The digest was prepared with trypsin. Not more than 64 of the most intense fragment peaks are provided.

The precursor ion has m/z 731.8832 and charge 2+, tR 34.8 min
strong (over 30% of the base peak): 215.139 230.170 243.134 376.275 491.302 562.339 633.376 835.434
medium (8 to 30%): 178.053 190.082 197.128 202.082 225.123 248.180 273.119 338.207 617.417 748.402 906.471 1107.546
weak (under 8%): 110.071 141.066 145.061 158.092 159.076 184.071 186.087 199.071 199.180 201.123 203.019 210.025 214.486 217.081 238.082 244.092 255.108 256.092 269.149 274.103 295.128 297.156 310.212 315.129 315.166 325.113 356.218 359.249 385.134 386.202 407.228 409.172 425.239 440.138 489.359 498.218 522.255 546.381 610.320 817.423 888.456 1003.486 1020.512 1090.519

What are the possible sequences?
ELISNASDAADK(+229.16)
Confidence in the match: confident, 99%
Next best: n/a

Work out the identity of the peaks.
376.275 y1; 215.139 a2; 633.376 y4; 243.134 b2; 835.434 y6; 562.339 y3; 230.170 whole tag; 491.302 y2; 748.402 y5; 906.471 y7; 1107.546 y9; 202.082 internal SN; 225.123 b2-H2O; 273.119 internal SNA; 338.207 b3-H2O; 201.123 internal IS; 1020.512 y8; 256.092 internal ASD-H2O; 186.087 internal NA; 425.239 b4-H2O; 1090.519 y9-NH3; 386.202 internal ISNA; 610.320 b6-H2O; 315.166 internal ISN; 817.423 y6-H2O; 356.218 b3; 274.103 internal ASD; 297.156 internal ISN-H2O; 159.076 internal AS; 255.108 internal SNA-H2O; 158.092 internal NA-CO; 1003.486 y8-NH3; 141.066 internal AS-H2O; 359.249 y1-NH3; 888.456 y7-H2O; 184.071 internal SN-H2O